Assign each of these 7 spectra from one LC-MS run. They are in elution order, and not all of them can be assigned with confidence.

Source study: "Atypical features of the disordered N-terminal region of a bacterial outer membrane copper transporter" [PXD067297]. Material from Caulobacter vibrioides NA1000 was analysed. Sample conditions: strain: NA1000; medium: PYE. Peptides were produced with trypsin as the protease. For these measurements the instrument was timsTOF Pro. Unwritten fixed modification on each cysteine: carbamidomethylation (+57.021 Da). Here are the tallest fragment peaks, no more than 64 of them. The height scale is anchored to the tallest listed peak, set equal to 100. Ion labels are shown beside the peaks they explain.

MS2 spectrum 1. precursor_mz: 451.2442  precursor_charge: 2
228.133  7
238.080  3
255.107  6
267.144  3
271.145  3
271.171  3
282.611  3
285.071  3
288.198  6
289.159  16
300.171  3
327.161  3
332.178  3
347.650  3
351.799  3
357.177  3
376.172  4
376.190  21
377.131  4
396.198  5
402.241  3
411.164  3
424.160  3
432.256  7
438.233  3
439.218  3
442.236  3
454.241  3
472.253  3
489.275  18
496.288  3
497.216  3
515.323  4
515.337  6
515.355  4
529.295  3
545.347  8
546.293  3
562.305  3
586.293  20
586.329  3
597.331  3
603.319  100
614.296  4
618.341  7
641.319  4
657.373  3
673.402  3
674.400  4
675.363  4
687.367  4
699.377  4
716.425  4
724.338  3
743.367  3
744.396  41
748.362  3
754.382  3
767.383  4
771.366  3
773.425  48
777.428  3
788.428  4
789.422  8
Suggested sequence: unidentified

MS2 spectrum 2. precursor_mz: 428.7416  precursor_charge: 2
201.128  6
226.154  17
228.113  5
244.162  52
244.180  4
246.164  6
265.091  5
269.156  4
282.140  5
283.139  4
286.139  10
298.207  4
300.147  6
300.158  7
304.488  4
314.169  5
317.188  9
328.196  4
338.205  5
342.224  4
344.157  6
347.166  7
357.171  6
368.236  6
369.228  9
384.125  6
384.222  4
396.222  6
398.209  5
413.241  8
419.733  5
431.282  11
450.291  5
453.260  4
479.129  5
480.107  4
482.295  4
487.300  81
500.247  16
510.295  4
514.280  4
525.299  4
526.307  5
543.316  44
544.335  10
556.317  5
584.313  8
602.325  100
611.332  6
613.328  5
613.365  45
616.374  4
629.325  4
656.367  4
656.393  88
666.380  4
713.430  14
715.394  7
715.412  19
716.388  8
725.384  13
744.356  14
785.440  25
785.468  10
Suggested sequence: unassigned

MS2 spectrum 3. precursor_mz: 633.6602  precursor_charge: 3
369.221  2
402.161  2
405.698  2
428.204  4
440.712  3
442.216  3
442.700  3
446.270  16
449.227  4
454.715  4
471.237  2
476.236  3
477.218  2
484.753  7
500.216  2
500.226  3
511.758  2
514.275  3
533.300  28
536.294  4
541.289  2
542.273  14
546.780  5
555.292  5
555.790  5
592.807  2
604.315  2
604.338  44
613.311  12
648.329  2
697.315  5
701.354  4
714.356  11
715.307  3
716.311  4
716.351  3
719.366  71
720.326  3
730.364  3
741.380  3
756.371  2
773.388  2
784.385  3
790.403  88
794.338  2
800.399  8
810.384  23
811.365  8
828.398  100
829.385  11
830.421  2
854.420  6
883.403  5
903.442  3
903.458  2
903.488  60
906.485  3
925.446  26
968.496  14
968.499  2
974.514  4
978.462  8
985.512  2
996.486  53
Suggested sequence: unassigned

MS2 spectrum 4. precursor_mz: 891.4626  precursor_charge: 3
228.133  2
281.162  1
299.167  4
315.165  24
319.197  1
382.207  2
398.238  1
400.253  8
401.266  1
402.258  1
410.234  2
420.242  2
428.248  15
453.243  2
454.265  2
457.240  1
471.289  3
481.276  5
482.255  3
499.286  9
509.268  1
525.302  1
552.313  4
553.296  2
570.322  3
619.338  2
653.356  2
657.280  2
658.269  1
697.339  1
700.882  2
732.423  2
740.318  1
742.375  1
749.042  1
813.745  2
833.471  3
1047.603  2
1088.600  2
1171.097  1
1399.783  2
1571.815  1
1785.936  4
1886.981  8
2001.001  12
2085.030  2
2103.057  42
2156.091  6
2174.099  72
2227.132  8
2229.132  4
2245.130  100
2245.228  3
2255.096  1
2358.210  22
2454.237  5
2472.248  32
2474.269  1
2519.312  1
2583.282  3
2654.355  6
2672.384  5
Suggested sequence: no confident match

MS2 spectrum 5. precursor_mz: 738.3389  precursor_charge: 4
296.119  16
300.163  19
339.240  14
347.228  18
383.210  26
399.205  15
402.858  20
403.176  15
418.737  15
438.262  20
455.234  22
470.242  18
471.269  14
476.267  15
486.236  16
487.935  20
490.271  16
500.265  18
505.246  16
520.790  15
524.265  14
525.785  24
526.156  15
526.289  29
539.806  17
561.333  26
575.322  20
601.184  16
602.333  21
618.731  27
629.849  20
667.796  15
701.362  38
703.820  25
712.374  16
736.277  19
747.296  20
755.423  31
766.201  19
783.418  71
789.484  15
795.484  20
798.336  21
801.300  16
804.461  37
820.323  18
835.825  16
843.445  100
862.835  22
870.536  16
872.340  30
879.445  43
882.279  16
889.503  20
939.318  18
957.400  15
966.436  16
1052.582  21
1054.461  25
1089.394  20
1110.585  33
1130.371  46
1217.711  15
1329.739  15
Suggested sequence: no confident match

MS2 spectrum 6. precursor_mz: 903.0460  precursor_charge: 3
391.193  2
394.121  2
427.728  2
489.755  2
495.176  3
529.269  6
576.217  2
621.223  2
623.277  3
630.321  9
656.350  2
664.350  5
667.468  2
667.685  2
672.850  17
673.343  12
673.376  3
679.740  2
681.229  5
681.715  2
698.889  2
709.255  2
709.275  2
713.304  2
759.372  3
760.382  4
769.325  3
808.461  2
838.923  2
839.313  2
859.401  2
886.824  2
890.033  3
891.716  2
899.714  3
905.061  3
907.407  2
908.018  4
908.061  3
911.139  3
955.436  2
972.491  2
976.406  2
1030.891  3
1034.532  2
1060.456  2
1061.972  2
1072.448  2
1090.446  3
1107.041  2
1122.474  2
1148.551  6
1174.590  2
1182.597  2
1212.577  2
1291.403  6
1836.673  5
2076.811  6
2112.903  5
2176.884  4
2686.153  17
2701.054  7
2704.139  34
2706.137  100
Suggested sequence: no reliable match

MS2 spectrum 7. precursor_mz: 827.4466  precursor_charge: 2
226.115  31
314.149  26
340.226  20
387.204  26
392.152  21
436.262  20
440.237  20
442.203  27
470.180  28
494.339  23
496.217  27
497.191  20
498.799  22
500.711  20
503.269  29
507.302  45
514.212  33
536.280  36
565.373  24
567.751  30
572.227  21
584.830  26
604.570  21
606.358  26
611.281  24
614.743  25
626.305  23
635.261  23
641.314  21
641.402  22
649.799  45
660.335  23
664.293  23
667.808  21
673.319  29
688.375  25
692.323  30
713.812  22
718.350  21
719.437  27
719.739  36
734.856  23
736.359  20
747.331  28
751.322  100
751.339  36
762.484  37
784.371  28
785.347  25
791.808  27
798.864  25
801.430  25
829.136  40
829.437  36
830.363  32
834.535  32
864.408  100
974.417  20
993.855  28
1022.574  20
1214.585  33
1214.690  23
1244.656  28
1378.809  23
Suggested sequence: unidentified